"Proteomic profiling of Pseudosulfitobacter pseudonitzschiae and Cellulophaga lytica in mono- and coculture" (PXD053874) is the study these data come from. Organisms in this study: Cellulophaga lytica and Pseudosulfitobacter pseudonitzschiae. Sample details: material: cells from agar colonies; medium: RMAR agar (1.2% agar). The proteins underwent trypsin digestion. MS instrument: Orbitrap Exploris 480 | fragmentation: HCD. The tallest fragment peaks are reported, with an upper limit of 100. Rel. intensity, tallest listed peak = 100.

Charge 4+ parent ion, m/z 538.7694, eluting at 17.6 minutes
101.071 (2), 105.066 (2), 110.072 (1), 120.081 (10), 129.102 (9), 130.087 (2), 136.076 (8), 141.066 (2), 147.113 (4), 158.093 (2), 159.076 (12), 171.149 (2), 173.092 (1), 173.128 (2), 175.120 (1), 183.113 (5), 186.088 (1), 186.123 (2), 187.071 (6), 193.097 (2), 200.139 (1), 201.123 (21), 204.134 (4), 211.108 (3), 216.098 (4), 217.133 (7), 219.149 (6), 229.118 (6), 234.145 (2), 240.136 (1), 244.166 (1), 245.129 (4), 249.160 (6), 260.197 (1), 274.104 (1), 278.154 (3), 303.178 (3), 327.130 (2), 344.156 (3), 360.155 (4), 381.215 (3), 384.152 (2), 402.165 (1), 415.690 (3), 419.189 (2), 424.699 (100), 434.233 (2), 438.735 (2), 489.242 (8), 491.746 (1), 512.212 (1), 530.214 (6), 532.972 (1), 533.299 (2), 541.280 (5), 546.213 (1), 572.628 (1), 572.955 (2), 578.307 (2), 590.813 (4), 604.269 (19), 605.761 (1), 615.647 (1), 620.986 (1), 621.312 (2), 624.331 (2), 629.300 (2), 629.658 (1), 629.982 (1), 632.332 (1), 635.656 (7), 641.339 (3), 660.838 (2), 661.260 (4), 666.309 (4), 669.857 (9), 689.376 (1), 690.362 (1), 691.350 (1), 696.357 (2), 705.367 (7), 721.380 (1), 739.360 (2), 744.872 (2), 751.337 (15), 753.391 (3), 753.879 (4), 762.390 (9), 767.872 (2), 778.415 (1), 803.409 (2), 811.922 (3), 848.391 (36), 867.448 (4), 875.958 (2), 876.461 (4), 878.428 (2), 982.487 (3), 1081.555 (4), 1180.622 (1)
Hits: {"DASQQVNAGTVVDKDKDFSK": "almost certain, 99%"}
Mods: none | Precursor mass error: +1.9 ppm | Precursor neutral mass: 2151.048 Da
Assigned peaks: 101.071 imm. Q | 120.081 imm. F | 129.102 y(1)-H2O | 130.087 y(1)-NH3 | 147.113 y(1) | 159.076 a(2) | 187.071 b(2) | 234.145 y(2) | 274.104 b(3) | 344.156 internal SQQ | 381.215 y(3) | 384.152 b(4)-H2O | 402.165 b(4) | 434.233 y(7)++ | 491.746 y(8)++ | 512.212 b(5)-H2O | 530.214 b(5) | 541.280 y(9)++ | 590.813 y(10)++ | 624.331 y(5) | 632.332 y(11)-H2O++ | 641.339 y(11)++ | 660.838 y(12)-H2O++ | 669.857 y(12)++ | 696.357 y(13)-H2O++ | 705.367 y(13)++ | 739.360 y(6) | 753.391 y(14)-H2O++ | 753.879 y(14)-NH3++ | 762.390 y(14)++ | 803.409 y(15)-NH3++ | 811.922 y(15)++ | 867.448 y(7) | 875.958 y(16)++ | 876.461 y(16)++ iso1 | 982.487 y(8) | 1081.555 y(9) | 1180.622 y(10)
Likely also present: EVPFDGEQR, charge 2, m/z 538.75; its peaks: 175.120 y(1) | 229.118 b(2) | 303.178 y(2) | 489.242 y(4) | 604.269 y(5) | 751.337 y(6) | 848.391 y(7)